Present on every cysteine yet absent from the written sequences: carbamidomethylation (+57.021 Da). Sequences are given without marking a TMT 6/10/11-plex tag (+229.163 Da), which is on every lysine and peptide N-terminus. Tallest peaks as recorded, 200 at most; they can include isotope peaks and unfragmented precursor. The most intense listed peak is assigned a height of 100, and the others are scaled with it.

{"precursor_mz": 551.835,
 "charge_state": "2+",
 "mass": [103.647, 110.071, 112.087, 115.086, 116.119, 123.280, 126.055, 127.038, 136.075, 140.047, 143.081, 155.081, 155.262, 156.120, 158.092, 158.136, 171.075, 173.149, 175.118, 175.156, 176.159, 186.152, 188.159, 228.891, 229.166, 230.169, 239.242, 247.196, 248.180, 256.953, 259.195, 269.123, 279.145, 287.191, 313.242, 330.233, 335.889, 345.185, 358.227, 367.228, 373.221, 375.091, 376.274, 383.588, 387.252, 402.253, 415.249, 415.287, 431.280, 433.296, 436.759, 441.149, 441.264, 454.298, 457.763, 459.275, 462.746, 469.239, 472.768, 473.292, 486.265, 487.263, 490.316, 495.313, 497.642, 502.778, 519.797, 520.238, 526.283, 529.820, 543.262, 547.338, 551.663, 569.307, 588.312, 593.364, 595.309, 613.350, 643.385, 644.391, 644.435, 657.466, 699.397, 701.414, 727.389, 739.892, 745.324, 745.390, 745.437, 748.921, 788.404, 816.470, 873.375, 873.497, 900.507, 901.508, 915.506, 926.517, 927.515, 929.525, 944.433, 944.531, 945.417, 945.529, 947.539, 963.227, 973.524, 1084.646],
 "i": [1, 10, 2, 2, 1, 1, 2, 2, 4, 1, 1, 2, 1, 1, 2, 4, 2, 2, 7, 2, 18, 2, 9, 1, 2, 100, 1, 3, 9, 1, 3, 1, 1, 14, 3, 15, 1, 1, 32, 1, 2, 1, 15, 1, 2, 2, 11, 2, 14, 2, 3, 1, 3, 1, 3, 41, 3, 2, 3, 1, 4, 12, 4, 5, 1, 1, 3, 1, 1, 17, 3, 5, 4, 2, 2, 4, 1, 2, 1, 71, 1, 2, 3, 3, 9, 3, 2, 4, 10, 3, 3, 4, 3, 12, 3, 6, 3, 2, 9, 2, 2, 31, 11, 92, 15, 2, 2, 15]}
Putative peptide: GATPGNK
Estimated confidence: near certain, 99%
Other possibilities: none close
PTMs: only the fixed ones
Molecular formula: C42[13C]8H85N11[15N]2O14
Matched intensity: 45%
Bond coverage: 6 of 6
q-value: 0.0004
Taxon: Nematostella vectensis
Stretches of unproven order: none
Labelled peaks: 230.169 cleaved tag, 259.195 a1+, 269.123 int(PGN), 287.191 b1+, 330.233 a2+, 358.227 b2+, 373.221 y5++, 376.274 y1+, 431.280 a3+, 441.264 b3-H2O+, 459.275 b3+, 473.292 y2-NH3+, 490.316 y2+, 547.338 y3+, 613.350 b5+, 644.391 y4+, 699.397 a6+, 727.389 b6+, 745.437 y5+, 816.470 y6+

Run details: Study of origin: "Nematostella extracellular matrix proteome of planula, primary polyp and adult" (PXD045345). Material from Nematostella vectensis was analysed. Digestion of the proteins employed trypsin. Instrument of acquisition: Q Exactive.